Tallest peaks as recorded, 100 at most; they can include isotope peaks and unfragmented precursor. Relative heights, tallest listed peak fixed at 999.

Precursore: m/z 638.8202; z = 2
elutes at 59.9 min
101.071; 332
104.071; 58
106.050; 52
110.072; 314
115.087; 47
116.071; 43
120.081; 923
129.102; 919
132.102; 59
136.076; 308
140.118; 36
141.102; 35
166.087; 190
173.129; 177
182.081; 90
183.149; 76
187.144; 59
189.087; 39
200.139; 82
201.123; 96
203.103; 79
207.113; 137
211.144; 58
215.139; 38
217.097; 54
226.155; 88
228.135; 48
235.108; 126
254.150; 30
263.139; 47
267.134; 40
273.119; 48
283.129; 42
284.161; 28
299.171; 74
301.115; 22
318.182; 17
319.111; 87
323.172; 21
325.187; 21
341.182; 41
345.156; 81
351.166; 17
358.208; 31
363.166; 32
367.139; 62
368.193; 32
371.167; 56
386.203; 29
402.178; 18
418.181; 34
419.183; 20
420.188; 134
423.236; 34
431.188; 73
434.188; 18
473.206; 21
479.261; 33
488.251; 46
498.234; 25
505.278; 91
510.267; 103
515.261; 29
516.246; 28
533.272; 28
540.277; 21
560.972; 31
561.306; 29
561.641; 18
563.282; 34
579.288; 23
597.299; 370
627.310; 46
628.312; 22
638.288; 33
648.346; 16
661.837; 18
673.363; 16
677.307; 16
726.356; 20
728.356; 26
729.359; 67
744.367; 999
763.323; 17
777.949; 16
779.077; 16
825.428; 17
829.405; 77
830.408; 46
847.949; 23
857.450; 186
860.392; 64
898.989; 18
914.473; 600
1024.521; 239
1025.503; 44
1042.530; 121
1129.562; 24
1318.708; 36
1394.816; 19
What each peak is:
101.071  immonium Q
120.081  immonium F
166.087  y1
207.113  a2
217.097  b2-18
235.108  b2
267.134  y2
273.119  int. SQG
299.171  int. QGI
318.182  int. GIF
345.156  b3-18
363.166  b3
386.203  int. SQGI
402.178  b4-18
420.188  b4
423.236  y3
505.278  a5
510.267  y4
515.261  b5-18
516.246  b5-17
533.272  b5
579.288  y5-18
597.299  y5
726.356  y6-18
744.367  y6
857.450  y7
914.473  y8
1024.521  y9-18
1025.503  y9-17
1042.530  y9
1129.562  y10
Assignment: FSQGIFSSRTF
Estimated confidence: near certain
Chemical formula: C59H85N15O17
Monoisotopic mass: 1275.6248 Da
Mass error: +0.8 ppm
Explained intensity: 54%
Bond coverage: 10 of 10
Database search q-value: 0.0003
Protein match: Secretory carrier-associated membrane protein 2 (SCAMP2, O15127)
Location: 304-314
Protein's organism: Homo sapiens

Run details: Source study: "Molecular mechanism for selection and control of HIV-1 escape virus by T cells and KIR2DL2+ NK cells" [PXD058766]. Species listed for the study: Homo sapiens and Human immunodeficiency virus 1. Sample details: strain: CD4.221-C*12:02; material: B lymphoblastoid cells; treatment: HIV-1 NL4-3 PolV472A infection; genotype: virus Pol V472A mutant; time: 3 days post infection; extract: HLA class I peptides (W6/32 immunoprecipitation); fraction: even fraction pool. Proteolytic digestion was not part of the sample preparation. Measurements were performed with Q Exactive HF as the instrument.